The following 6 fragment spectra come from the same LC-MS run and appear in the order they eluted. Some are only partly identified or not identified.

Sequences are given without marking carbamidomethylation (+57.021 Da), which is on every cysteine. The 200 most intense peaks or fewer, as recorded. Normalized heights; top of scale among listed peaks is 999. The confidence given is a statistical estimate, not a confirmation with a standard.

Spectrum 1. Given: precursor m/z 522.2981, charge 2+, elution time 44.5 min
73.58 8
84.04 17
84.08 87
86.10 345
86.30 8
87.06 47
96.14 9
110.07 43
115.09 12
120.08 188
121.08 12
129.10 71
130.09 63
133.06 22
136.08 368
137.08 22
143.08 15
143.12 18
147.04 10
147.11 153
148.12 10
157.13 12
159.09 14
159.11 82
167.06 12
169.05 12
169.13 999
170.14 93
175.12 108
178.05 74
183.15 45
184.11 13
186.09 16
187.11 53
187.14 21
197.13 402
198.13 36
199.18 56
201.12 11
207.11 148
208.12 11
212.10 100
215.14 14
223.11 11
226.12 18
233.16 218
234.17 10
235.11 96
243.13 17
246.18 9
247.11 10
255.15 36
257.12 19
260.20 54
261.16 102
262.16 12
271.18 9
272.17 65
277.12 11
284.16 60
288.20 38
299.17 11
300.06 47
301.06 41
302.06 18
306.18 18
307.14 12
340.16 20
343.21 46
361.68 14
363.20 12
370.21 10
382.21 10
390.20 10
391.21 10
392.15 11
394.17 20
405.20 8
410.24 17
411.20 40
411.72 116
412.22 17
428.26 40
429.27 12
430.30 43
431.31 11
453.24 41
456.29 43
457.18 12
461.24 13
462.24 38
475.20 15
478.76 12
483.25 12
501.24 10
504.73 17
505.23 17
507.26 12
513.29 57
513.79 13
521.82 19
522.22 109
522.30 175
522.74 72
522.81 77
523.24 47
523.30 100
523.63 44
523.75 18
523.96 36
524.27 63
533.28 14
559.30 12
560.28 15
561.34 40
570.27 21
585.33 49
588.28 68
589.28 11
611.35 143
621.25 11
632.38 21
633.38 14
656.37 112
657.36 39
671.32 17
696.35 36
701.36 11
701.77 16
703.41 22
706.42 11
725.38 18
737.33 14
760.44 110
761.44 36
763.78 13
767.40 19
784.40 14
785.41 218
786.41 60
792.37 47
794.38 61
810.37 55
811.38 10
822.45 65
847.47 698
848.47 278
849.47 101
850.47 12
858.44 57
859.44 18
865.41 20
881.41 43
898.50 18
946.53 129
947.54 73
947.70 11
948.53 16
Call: PVSGAAMGLIK, 99%
Ions assigned: [(84.08, "immonium K-NH3"), (86.10, "immonium L/I"), (115.09, "AA-CO internal"), (129.10, "y(1)-H2O"), (130.09, "y(1)-NH3"), (143.08, "AA internal"), (147.11, "y(1)"), (148.12, "y(1) M+1"), (159.11, "VS-CO internal"), (169.13, "a(2)"), (170.14, "a(2) M+1"), (187.11, "VS internal"), (197.13, "b(2)"), (198.13, "b(2) M+1"), (260.20, "y(2)"), (284.16, "b(3)"), (412.22, "b(5)"), (430.30, "y(4)"), (483.25, "b(6)"), (513.29, "prec-H2O²⁺"), (513.79, "prec-H2O²⁺ M+1"), (522.30, "prec²⁺"), (561.34, "y(5)"), (632.38, "y(6)"), (671.32, "b(8)"), (703.41, "y(7)"), (760.44, "y(8)"), (761.44, "y(8) M+1"), (784.40, "b(9)"), (847.47, "y(9)"), (848.47, "y(9) M+1"), (849.47, "y(9) M+2"), (850.47, "y(9) M+3"), (946.53, "y(10)"), (947.54, "y(10) M+1")]

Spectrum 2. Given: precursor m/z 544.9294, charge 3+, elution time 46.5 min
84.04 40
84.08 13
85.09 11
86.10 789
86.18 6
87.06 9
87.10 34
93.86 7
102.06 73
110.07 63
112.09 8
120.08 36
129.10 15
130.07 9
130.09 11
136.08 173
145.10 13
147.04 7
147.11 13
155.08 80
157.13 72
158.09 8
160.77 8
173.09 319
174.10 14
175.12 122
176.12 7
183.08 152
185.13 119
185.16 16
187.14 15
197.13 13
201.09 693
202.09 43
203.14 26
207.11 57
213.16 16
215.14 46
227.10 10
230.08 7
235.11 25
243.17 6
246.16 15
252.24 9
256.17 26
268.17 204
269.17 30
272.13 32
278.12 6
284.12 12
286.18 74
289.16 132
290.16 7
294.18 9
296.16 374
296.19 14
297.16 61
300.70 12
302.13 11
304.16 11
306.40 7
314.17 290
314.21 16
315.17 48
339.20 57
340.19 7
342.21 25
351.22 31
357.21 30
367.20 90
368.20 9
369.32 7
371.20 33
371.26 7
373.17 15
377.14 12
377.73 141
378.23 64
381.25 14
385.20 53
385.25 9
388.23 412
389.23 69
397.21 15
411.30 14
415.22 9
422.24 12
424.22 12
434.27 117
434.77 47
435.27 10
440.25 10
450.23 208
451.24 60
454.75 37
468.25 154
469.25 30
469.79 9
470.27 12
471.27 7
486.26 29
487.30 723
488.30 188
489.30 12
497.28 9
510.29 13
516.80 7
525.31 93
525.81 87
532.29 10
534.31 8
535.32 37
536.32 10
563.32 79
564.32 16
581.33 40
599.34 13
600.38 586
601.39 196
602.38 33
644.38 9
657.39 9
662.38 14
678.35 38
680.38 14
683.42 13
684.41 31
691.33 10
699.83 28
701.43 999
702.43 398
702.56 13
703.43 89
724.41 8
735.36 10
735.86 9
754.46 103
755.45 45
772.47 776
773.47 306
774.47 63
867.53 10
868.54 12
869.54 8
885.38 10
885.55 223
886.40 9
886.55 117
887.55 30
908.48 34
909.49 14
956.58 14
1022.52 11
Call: unassigned

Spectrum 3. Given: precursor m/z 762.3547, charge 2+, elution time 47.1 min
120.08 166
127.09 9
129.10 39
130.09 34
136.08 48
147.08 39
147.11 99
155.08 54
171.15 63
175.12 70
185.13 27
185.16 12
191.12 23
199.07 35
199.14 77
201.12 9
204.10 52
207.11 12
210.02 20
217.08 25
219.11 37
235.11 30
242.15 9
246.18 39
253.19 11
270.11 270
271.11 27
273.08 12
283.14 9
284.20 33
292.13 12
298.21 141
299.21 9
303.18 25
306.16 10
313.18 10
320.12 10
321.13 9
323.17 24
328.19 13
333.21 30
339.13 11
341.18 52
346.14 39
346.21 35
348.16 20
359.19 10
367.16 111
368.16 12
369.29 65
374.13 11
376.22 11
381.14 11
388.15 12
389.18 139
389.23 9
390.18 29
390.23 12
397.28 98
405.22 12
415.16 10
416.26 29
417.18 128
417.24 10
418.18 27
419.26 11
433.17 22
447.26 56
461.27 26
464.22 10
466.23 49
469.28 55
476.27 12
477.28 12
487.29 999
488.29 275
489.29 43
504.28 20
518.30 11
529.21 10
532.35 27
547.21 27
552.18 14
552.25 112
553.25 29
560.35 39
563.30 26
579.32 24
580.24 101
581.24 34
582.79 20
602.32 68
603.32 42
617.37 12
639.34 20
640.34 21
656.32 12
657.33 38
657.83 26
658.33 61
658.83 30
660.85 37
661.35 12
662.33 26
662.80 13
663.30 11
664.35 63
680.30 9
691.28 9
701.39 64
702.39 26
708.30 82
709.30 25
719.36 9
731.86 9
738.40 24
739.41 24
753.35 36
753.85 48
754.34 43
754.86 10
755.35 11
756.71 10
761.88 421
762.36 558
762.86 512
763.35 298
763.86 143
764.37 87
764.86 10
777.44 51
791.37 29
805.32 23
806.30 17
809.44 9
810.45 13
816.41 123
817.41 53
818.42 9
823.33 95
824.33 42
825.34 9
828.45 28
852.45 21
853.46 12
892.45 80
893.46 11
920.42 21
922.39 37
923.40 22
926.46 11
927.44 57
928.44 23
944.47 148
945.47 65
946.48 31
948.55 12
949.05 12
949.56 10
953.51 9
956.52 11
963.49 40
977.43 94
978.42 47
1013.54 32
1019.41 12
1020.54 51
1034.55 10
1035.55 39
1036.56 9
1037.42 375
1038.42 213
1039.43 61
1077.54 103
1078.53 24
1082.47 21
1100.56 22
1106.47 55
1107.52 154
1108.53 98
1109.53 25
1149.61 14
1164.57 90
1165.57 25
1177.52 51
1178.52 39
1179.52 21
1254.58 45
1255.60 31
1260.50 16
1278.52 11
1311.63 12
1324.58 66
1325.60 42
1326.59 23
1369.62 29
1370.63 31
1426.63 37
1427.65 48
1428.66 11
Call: PGDFYQDVDPGSVK, 99%
Ions assigned: [(120.08, "immonium F"), (127.09, "a(2)"), (129.10, "y(1)-H2O"), (130.09, "y(1)-NH3"), (136.08, "immonium Y"), (147.11, "y(1)"), (155.08, "b(2)"), (246.18, "y(2)"), (270.11, "b(3)"), (271.11, "b(3) M+1"), (292.13, "YQ internal"), (320.12, "GDF internal"), (333.21, "y(3)"), (341.18, "PGSV internal"), (389.18, "a(4)"), (390.18, "a(4) M+1"), (390.23, "y(4)"), (417.18, "b(4)"), (418.18, "b(4) M+1"), (464.22, "y(9)-NH3²⁺"), (469.28, "y(5)-H2O"), (487.29, "y(5)"), (488.29, "y(5) M+1"), (489.29, "y(5) M+2"), (552.25, "a(5)"), (553.25, "a(5) M+1"), (580.24, "b(5)"), (581.24, "b(5) M+1"), (602.32, "y(6)"), (603.32, "y(6) M+1"), (680.30, "a(6)"), (701.39, "y(7)"), (702.39, "y(7) M+1"), (708.30, "b(6)"), (709.30, "b(6) M+1"), (753.35, "prec-H2O²⁺"), (753.85, "prec-H2O²⁺ M+1"), (762.36, "prec²⁺"), (762.86, "prec²⁺ M+1"), (805.32, "b(7)-H2O"), (806.30, "b(7)-NH3"), (816.41, "y(8)"), (817.41, "y(8) M+1"), (818.42, "y(8) M+2"), (823.33, "b(7)"), (824.33, "b(7) M+1"), (825.34, "b(7) M+2"), (922.39, "b(8)"), (923.40, "b(8) M+1"), (926.46, "y(9)-H2O"), (927.44, "y(9)-NH3"), (928.44, "y(9)-NH3 M+1"), (944.47, "y(9)"), (945.47, "y(9) M+1"), (946.48, "y(9) M+2"), (1019.41, "b(9)-H2O"), (1037.42, "b(9)"), (1038.42, "b(9) M+1"), (1039.43, "b(9) M+2"), (1107.52, "y(10)"), (1108.53, "y(10) M+1"), (1109.53, "y(10) M+2"), (1278.52, "b(12)"), (1369.62, "y(12)"), (1370.63, "y(12) M+1")]

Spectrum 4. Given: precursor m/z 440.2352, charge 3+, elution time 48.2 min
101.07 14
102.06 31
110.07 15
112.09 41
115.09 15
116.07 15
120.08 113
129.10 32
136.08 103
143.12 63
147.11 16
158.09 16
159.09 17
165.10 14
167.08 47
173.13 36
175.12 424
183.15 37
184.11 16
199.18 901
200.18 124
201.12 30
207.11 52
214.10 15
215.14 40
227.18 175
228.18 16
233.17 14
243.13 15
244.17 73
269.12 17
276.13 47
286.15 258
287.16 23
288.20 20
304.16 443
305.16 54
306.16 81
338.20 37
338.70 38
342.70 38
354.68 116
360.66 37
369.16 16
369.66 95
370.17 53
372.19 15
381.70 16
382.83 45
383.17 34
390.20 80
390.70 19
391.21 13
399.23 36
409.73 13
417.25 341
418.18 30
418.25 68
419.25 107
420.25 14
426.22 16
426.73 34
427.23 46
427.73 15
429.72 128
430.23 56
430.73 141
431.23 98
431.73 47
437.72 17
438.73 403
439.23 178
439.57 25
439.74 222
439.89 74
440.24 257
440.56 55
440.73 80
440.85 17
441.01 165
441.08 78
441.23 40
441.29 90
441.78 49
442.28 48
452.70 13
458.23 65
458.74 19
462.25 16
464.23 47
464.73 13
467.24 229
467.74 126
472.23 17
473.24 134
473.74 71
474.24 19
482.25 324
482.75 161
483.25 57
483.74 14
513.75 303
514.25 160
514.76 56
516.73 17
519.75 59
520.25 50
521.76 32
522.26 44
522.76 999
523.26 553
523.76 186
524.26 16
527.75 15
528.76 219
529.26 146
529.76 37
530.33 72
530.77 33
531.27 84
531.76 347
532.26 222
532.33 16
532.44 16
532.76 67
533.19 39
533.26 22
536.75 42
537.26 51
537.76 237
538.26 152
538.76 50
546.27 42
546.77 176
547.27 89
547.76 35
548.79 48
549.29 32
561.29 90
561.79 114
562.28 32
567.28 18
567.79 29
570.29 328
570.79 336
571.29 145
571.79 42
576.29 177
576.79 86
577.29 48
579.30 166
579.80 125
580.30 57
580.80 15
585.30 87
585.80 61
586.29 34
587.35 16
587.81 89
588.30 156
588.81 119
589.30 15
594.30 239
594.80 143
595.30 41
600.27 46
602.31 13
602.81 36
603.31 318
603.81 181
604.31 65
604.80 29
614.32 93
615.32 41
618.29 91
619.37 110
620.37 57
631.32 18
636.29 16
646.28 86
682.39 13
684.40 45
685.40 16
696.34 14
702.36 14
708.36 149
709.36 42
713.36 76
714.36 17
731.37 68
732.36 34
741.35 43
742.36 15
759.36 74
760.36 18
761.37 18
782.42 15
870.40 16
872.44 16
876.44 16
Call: no confident match

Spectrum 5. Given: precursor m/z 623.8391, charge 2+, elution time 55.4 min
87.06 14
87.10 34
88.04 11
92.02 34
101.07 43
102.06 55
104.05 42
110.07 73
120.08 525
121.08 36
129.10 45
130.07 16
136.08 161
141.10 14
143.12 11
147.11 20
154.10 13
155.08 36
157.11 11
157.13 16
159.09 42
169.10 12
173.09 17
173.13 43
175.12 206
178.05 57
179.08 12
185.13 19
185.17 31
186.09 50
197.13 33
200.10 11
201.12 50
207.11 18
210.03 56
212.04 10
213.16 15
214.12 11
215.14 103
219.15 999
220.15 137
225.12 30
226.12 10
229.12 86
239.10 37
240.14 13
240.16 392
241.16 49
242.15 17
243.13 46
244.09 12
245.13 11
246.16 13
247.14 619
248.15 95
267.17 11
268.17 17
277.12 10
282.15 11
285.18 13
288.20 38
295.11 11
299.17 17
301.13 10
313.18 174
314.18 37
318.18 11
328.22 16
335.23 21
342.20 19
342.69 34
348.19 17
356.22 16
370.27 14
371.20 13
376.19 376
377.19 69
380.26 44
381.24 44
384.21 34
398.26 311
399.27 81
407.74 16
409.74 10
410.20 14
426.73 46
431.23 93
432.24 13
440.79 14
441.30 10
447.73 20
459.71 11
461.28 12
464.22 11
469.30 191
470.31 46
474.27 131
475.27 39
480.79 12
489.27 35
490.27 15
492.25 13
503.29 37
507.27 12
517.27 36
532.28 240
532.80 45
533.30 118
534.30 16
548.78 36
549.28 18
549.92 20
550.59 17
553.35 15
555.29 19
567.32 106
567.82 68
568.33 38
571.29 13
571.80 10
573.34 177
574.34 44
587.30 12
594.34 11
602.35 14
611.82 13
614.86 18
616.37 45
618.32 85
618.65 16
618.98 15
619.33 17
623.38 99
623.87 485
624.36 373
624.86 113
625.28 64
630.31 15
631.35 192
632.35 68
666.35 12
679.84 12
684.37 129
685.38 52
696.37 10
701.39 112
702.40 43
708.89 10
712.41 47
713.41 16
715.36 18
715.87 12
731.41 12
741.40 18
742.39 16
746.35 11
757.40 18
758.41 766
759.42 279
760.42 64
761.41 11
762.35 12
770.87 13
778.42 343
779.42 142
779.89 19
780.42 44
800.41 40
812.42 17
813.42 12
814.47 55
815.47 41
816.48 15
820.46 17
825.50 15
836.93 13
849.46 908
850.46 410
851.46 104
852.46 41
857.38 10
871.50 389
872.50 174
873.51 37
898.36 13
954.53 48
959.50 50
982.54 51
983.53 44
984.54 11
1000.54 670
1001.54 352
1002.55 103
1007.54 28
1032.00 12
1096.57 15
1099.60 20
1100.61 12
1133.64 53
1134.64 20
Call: FVELGQVS[Formyl]AIR, 85%
Ions assigned: [(101.07, "immonium Q"), (102.06, "immonium E"), (120.08, "immonium F"), (121.08, "immonium F M+1"), (157.11, "y(1)-H2O"), (157.13, "AI-CO internal"), (175.12, "y(1)"), (185.13, "AI internal"), (186.09, "GQ internal"), (201.12, "VE-CO internal"), (215.14, "EL-CO internal"), (219.15, "a(2)"), (220.15, "a(2) M+1"), (225.12, "EL-H2O internal"), (229.12, "VE internal"), (243.13, "EL internal"), (247.14, "b(2)"), (248.15, "b(2) M+1"), (288.20, "y(2)"), (342.20, "VEL internal"), (342.69, "y(6)-NH3²⁺"), (348.19, "a(3)"), (371.20, "y(7)-NH3²⁺"), (376.19, "b(3)"), (377.19, "b(3) M+1"), (461.28, "a(4)"), (474.27, "y(4)"), (475.27, "y(4) M+1"), (489.27, "b(4)"), (490.27, "b(4) M+1"), (573.34, "y(5)"), (574.34, "y(5) M+1"), (684.37, "y(6)-NH3"), (701.39, "y(6)"), (702.40, "y(6) M+1"), (758.41, "y(7)"), (759.42, "y(7) M+1"), (760.42, "y(7) M+2"), (871.50, "y(8)"), (872.50, "y(8) M+1"), (873.51, "y(8) M+2"), (982.54, "y(9)-H2O"), (1000.54, "y(9)"), (1001.54, "y(9) M+1"), (1002.55, "y(9) M+2"), (1099.60, "y(10)"), (1100.61, "y(10) M+1")]

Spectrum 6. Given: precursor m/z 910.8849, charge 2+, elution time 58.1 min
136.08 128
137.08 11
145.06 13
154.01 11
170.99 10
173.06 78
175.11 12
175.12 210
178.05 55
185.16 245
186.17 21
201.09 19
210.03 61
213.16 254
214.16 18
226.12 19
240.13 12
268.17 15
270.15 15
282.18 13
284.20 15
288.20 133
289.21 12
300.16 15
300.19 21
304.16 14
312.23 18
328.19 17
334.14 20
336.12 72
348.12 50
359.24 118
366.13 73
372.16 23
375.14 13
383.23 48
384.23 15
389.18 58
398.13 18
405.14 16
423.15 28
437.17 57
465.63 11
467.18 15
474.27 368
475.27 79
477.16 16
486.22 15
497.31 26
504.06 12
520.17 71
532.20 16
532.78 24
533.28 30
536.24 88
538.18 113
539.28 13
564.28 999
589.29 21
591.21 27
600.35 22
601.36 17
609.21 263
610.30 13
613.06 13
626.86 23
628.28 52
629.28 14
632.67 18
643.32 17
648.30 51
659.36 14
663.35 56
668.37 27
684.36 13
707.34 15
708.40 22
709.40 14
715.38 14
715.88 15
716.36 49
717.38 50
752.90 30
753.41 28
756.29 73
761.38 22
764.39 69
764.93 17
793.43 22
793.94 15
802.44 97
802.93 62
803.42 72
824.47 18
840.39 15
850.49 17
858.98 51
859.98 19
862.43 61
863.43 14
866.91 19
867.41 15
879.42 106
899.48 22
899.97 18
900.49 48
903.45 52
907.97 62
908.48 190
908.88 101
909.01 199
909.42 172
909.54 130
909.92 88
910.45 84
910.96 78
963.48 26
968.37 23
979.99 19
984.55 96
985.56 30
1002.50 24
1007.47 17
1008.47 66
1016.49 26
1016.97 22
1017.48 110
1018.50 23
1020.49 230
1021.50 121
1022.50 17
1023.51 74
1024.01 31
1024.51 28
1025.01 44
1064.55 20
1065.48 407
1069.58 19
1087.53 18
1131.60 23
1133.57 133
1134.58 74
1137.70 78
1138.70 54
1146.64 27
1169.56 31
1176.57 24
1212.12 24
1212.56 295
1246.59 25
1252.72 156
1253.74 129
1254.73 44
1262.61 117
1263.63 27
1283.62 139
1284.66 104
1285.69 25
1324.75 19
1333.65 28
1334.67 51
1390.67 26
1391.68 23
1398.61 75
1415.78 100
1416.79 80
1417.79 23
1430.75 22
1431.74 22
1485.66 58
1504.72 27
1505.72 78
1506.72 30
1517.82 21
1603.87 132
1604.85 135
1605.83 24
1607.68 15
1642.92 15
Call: [Carbamyl]-EYSDAFGEDTVPYER, 90%
Ions assigned: [(136.08, "immonium Y"), (137.08, "immonium Y M+1"), (145.06, "a(1)"), (173.06, "b(1)"), (175.12, "y(1)"), (304.16, "y(2)"), (334.14, "DAF internal"), (336.12, "b(2)"), (348.12, "YSD-H2O internal"), (366.13, "YSD internal"), (405.14, "b(3)-H2O"), (423.15, "b(3)"), (437.17, "YSDA internal"), (520.17, "b(4)-H2O"), (538.18, "b(4)"), (564.28, "y(4)"), (591.21, "b(5)-H2O"), (609.21, "b(5)"), (663.35, "y(5)"), (756.29, "b(6)"), (764.39, "y(6)"), (879.42, "y(7)"), (1008.47, "y(8)"), (1065.48, "y(9)"), (1212.56, "y(10)"), (1398.61, "y(12)"), (1485.66, "y(13)")]

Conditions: Derived from Synechocystis sp. PCC 6803 substr. GT-S. The study aims to model the structure of the cyanobacterial phycobilisome core and its coupling to the photosystems. Isolated phycobilisome core preparations were cross-linked with an isotope-coded cross-linker, and the cross-links were identified by mass spectrometry. The cross-link restraints were combined with homology modeling. Sample details: treatment: BS3 chemical cross-linking. Cleavage enzyme: trypsin. Spectra were acquired on Q Exactive HF.